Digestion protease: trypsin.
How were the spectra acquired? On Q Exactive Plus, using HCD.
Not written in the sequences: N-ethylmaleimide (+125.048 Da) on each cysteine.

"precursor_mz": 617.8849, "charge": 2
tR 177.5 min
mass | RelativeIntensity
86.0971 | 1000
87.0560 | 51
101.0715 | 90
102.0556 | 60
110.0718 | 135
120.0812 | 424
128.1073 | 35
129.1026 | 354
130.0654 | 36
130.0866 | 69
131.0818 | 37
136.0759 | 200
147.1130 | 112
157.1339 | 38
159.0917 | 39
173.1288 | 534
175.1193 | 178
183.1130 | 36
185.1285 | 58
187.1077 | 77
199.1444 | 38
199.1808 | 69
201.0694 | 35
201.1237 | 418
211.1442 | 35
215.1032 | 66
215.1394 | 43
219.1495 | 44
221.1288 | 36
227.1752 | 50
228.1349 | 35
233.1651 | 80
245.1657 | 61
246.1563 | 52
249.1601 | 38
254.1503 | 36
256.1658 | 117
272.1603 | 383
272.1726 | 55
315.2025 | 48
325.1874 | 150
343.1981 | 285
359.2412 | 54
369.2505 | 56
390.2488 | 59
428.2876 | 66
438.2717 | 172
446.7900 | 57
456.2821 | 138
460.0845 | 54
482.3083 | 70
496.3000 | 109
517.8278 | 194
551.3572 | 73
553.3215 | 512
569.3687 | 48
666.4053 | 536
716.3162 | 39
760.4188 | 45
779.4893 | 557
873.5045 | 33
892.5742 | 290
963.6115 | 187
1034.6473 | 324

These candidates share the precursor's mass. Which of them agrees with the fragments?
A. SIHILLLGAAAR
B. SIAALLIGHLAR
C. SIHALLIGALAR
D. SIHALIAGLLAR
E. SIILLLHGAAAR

Result: B, SIAALLIGHLAR.

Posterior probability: 0.99
Labelled peaks: 86.0971 [L/I immonium], 110.0718 [H immonium], 157.1339 [int IA-CO], 173.1288 [a2], 175.1193 [y1], 183.1130 [b2-H2O], 185.1285 [int IA], 199.1808 [int LL-CO], 201.1237 [b2], 227.1752 [int LL], 246.1563 [y2], 254.1503 [b3-H2O], 256.1658 [int IAA], 272.1603 [b3], 315.2025 [a4], 325.1874 [b4-H2O], 343.1981 [b4], 359.2412 [y3], 369.2505 [int IAAL], 390.2488 [y7²⁺], 428.2876 [a5], 438.2717 [b5-H2O], 446.7900 [y8²⁺], 456.2821 [b5], 482.3083 [y9²⁺], 496.3000 [y4], 517.8278 [y10²⁺], 551.3572 [b6-H2O], 553.3215 [y5], 569.3687 [b6], 666.4053 [y6], 779.4893 [y7], 892.5742 [y8], 963.6115 [y9], 1034.6473 [y10]